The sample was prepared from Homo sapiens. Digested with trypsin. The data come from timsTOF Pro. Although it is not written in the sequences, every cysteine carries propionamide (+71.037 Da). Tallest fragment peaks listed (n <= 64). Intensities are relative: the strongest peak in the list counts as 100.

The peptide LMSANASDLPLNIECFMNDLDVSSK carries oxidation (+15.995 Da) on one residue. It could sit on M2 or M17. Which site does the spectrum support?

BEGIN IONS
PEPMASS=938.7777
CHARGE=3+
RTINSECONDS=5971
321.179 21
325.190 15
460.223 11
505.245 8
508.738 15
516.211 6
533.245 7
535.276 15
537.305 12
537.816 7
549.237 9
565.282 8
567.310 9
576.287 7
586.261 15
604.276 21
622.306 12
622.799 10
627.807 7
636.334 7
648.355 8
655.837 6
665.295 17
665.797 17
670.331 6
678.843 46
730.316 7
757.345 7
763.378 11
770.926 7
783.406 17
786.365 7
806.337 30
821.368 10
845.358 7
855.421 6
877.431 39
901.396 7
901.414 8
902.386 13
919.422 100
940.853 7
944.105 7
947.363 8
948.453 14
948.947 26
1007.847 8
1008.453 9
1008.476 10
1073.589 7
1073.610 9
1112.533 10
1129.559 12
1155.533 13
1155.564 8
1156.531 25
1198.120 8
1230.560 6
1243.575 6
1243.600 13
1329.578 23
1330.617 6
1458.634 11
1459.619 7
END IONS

Take b8 at 806.337, b9 at 919.422 and y11 at 1329.578: this evidence fits M2 and not M17. Position of the modification: M2. Written out: LM[Oxidation]SANASDLPLNIECFMNDLDVSSK.

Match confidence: 0.99
Marked peaks: 321.179 = y3, 535.276 = y5, 648.355 = y6, 763.378 = y7, 877.431 = y8, 1008.476 = y9, 1155.533 = y10, 1329.578 = y11, 665.295 = y11++, 1458.634 = y12, 786.365 = y13++, 948.453 = y16++, 533.245 = b5, 604.276 = b6, 806.337 = b8, 919.422 = b9, 1129.559 = b11, 1243.600 = b12, 516.211 = b5-NH3, 586.261 = b6-H2O, 855.421 = b9-CH4SO, 901.414 = b9-H2O, 902.386 = b9-NH3, 1112.533 = b11-NH3, 505.245 = a5, 576.287 = a6, 325.190 = int PLN, 665.797 = y11++ isotope, 948.947 = y16++ isotope